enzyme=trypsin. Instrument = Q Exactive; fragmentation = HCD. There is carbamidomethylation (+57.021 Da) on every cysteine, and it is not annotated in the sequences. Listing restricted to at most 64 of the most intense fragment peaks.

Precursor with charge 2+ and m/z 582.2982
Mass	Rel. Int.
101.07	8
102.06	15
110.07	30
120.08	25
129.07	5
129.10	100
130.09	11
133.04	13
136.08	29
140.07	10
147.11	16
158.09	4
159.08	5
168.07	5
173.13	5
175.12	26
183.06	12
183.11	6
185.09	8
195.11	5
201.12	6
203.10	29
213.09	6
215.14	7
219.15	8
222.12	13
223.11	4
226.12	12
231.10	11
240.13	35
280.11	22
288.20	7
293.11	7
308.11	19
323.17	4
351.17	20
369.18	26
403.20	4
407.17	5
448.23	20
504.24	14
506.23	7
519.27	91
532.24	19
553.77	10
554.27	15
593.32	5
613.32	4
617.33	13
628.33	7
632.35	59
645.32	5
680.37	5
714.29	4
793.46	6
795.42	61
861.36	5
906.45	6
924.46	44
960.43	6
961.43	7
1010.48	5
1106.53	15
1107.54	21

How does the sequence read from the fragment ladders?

With a charge of 2+, the precursor at m/z 582.2982 amounts to 1162.582 Da as a neutral molecule.

The y ions, taken from the C-terminus, build up from water plus a proton (19.018):
y1 175.12: +156.10 = R
y2 288.20: +113.08 = L/I
y3 448.23: +160.03 = C(+57.02)
y4 519.27: +71.04 = A
y5 632.35: +113.08 = L/I
y6 795.42: +163.07 = Y
y7 924.46: +129.04 = E
Difference between MH+ and the last y ion: 239.13 = a gap, not read here

b series from the N-terminal end, starting value H+ (1.007):
b 240.13: +239.12 = a gap, not read here
b 369.18: +129.05 = E
b 532.24: +163.06 = Y
b 645.32: +113.08 = L/I

So far the sequence reads [gap 239.12]EYLACLR, with masses in place of the unread parts. Read L as L or I.

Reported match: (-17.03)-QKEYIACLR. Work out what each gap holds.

Gap 239.12 -> (-17.03)-QK (239.127)
The whole peptide comes to 1162.580 Da, against 1162.582 measured.

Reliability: firm
Ion assignments: 175.12 (y_1), 288.20 (y_2), 448.23 (y_3), 519.27 (y_4), 632.35 (y_5), 795.42 (y_6), 924.46 (y_7), 240.13 (b_2), 369.18 (b_3), 532.24 (b_4), 645.32 (b_5), 158.09 (y_1-NH3), 906.45 (y_7-H2O), 222.12 (b_2-H2O), 223.11 (b_2-NH3), 351.17 (b_3-H2O), 504.24 (a_4), 617.33 (a_5), 293.11 (internal-EY), 101.07 (Imm-Q), 102.06 (Imm-E), 133.04 (Imm-C(cam)), 136.08 (Imm-Y)